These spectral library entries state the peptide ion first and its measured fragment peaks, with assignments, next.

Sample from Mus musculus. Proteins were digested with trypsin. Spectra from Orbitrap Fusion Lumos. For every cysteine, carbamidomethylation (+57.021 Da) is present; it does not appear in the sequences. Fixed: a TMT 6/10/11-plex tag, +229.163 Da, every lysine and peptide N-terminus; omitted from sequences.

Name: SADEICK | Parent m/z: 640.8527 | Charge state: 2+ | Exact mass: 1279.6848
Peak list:
173.150 -> 7.5
175.119 -> 4.2
175.157 -> 4.3
176.160 -> 7.8
186.153 -> 6.0
188.160 -> 9.1
230.171 -> 100.0 "cleaved tag"
289.208 -> 10.6 "a1"
316.115 -> 3.3 "int(ADE)"
317.203 -> 22.0 "b1"
360.245 -> 8.4 "a2"
376.277 -> 25.2 "y1"
388.240 -> 10.3 "b2"
405.267 -> 2.8
406.251 -> 2.8
431.283 -> 4.5
503.268 -> 66.4 "b3"
536.308 -> 37.3 "y2"
604.316 -> 14.7 "a4"
608.333 -> 5.7
631.846 -> 6.4 "parent-H2O^2"
632.310 -> 60.7 "b4"
649.392 -> 17.6 "y3"
661.337 -> 3.6
717.400 -> 10.5 "a5"
745.395 -> 22.8 "b5"
760.424 -> 4.3 "y4-H2O"
778.435 -> 24.7 "y4"
877.431 -> 6.0 "a6"
893.462 -> 9.5 "y5"
905.426 -> 8.3 "b6"
923.437 -> 11.7
964.499 -> 9.1 "y6"
1051.531 -> 13.3
1105.550 -> 5.6
1108.557 -> 4.9
1122.568 -> 21.4
1123.568 -> 41.5
1125.577 -> 27.0
1126.576 -> 29.9
END
ID confidence: near certain, 99%

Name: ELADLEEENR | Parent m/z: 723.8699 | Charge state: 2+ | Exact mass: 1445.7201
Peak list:
158.093 -> 11.7 "y1-NH3"
175.119 -> 36.2 "y1"
188.160 -> 6.0
230.171 -> 42.8 "cleaved tag"
241.082 -> 5.5 "int(EE-H2O)"
243.134 -> 6.7 "int(LE)"
255.109 -> 8.8
259.093 -> 6.0 "int(EE)"
272.136 -> 22.4 "y2-NH3"
289.162 -> 44.0 "y2"
300.156 -> 8.8 "int(LAD)"
331.219 -> 24.8 "a1"
359.214 -> 50.2 "b1"
366.142 -> 7.1
401.179 -> 4.9 "y3-NH3"
418.205 -> 16.9 "y3"
444.303 -> 8.8 "a2"
472.298 -> 23.8 "b2"
543.335 -> 17.7 "b3"
547.248 -> 19.4 "y4"
658.362 -> 100.0 "b4"
676.291 -> 5.5 "y5"
715.358 -> 5.3 "parent-NH3^2"
771.446 -> 28.2 "b5"
772.348 -> 5.8 "y6-NH3"
789.375 -> 59.9 "y6"
872.494 -> 5.2 "a6"
900.488 -> 29.2 "b6"
904.401 -> 9.0 "y7"
975.438 -> 13.5 "y8"
1001.537 -> 4.8 "a7"
1029.531 -> 15.1 "b7"
1088.523 -> 20.1 "y9"
1158.574 -> 8.8 "b8"
1217.563 -> 6.5
1272.586 -> 6.4
1274.588 -> 6.7
1288.602 -> 11.7
1289.602 -> 28.8
1292.611 -> 22.0
END
ID confidence: near certain, 99%

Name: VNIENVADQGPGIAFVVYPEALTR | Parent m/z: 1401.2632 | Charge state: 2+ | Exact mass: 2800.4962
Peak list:
155.082 -> 11.0 "int(GP)"
175.119 -> 23.8 "y1"
188.160 -> 9.4
200.140 -> 8.2
230.170 -> 85.8 "cleaved tag"
240.171 -> 9.9
269.981 -> 7.3
292.326 -> 7.3
298.141 -> 24.5 "int(PEA)"
301.244 -> 42.8 "a1"
329.239 -> 55.4 "b1"
339.203 -> 13.5 "int(PGIA)"
387.875 -> 7.8
390.664 -> 8.3
415.287 -> 18.7 "a2"
443.282 -> 100.0 "b2"
460.288 -> 20.2 "y4"
528.370 -> 36.7 "a3"
556.366 -> 25.4 "b3"
608.426 -> 7.6
657.416 -> 9.5 "a4"
685.409 -> 52.8 "b4"
686.383 -> 25.0 "y6"
771.458 -> 9.2 "a5"
781.963 -> 7.8
792.140 -> 8.3
799.451 -> 56.1 "b5"
849.447 -> 17.7 "y7"
870.527 -> 12.2 "a6"
898.521 -> 21.4 "b6"
969.560 -> 11.2 "b7"
1047.589 -> 7.6 "y9"
1084.582 -> 20.0 "b8"
1212.639 -> 9.9 "b9"
1246.247 -> 7.5
1266.688 -> 11.3
1405.399 -> 7.3
1589.869 -> 11.3 "y15"
1701.916 -> 9.2
1718.927 -> 9.7
END
ID confidence: near certain, 99%

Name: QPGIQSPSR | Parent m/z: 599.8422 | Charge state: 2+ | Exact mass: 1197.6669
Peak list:
155.082 -> 10.1 "int(PG)"
158.093 -> 7.7 "y1-NH3"
173.150 -> 9.6
175.119 -> 36.4 "y1"
175.157 -> 7.7
176.160 -> 11.0
185.092 -> 6.5 "int(SP)"
188.160 -> 6.9
230.171 -> 92.9 "cleaved tag"
245.125 -> 5.9 "y2-NH3"
247.197 -> 13.4
268.166 -> 8.7 "int(PGI)"
272.172 -> 14.2
330.235 -> 61.7 "a1"
342.178 -> 23.9 "y3-NH3"
358.230 -> 74.9 "b1"
359.204 -> 9.8 "y3"
396.225 -> 12.9 "int(PGIQ)"
429.210 -> 7.8 "y4-NH3"
446.236 -> 7.6 "y4"
465.246 -> 6.3
483.257 -> 10.9 "int(PGIQS)"
512.304 -> 16.2 "b3"
567.319 -> 6.6
574.295 -> 6.3 "y5"
591.331 -> 8.0 "parent-NH3^2"
597.393 -> 9.5 "a4"
625.388 -> 17.3 "b4"
744.401 -> 9.3 "y7"
753.446 -> 15.0 "b5"
823.445 -> 9.3 "b6-NH3"
824.428 -> 16.1 "y8-NH3"
840.478 -> 9.0 "b6"
841.454 -> 100.0 "y8"
969.511 -> 8.7
1023.526 -> 5.5
1040.546 -> 23.6
1041.548 -> 46.5
1043.556 -> 25.7
1044.556 -> 31.2
END
ID confidence: near certain, 99%